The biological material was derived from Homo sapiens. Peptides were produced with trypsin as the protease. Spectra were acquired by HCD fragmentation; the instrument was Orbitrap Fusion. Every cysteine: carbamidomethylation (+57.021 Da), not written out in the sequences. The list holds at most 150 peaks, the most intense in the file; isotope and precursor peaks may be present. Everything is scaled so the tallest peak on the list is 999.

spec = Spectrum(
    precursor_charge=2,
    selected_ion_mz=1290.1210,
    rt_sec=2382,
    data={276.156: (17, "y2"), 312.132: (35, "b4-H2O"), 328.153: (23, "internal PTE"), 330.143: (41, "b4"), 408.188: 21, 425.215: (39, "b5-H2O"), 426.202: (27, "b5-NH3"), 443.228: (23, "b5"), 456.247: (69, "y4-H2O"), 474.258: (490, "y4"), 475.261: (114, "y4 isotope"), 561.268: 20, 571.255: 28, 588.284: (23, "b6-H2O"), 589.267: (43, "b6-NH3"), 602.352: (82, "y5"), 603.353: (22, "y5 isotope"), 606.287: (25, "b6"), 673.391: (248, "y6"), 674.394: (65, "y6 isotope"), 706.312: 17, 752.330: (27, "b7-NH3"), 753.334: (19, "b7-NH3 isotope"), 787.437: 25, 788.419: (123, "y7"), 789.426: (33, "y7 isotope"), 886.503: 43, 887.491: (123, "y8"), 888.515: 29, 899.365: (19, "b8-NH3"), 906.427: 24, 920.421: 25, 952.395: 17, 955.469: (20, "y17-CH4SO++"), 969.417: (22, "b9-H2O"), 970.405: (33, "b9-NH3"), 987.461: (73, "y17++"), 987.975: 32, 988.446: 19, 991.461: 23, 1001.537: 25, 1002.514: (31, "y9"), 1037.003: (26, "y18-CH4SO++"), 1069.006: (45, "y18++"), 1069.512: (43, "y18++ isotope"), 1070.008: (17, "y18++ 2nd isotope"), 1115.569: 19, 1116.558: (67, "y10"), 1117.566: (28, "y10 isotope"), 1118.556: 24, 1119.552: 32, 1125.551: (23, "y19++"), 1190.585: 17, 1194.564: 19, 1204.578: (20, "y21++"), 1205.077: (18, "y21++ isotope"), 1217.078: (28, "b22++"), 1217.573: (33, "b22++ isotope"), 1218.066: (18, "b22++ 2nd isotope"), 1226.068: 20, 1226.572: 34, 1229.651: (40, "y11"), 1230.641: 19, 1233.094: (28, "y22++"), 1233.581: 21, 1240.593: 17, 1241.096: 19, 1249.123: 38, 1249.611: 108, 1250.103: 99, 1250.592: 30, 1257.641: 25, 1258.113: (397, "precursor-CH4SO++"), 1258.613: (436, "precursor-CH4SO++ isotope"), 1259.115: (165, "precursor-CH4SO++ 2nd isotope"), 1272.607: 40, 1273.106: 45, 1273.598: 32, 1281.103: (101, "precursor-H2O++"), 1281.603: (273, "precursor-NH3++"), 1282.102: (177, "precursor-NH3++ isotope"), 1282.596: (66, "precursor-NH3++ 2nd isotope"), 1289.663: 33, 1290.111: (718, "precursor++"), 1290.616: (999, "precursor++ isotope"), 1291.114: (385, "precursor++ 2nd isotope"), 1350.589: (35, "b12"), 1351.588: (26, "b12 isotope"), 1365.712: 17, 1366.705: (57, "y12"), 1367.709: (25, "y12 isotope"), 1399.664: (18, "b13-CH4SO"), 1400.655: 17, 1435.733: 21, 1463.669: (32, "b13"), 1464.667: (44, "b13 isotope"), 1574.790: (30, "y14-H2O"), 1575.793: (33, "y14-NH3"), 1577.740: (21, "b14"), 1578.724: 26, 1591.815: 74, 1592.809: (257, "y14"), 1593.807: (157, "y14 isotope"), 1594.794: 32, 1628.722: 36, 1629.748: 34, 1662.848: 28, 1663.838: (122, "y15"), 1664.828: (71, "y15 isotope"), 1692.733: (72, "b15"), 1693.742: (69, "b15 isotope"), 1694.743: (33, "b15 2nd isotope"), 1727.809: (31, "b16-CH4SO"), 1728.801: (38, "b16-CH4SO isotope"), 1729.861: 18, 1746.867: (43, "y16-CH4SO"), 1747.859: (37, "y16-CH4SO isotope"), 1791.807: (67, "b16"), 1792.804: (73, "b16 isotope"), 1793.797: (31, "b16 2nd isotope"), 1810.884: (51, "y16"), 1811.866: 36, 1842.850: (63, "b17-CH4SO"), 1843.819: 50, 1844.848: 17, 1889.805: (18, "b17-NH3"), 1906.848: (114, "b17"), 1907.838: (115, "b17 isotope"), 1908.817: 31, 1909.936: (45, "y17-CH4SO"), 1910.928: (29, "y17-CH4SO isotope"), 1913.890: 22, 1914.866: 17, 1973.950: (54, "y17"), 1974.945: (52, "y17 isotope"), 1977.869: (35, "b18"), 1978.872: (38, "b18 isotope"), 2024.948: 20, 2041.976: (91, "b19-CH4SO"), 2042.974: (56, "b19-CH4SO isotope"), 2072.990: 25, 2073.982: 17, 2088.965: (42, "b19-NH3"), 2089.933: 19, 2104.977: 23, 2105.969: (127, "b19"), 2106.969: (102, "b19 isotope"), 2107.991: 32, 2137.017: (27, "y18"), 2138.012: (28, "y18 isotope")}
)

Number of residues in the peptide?
The peptide has 23 residues.

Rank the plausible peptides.
NGGTLYYM(ox)APEHLNDVN(deam)AKPTEK
Reliability: almost certain, 99%

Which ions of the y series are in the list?
y2, y4, y5, y6, y7, y8, y9, y10, y11, y12, y14, y15, y16, y17, y18, y19, y21 and y22.

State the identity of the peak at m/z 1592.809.
m/z 1592.809 is due to y14, that is, the last 14 residues (PEHLNDVNAKPTEK), charge 1+.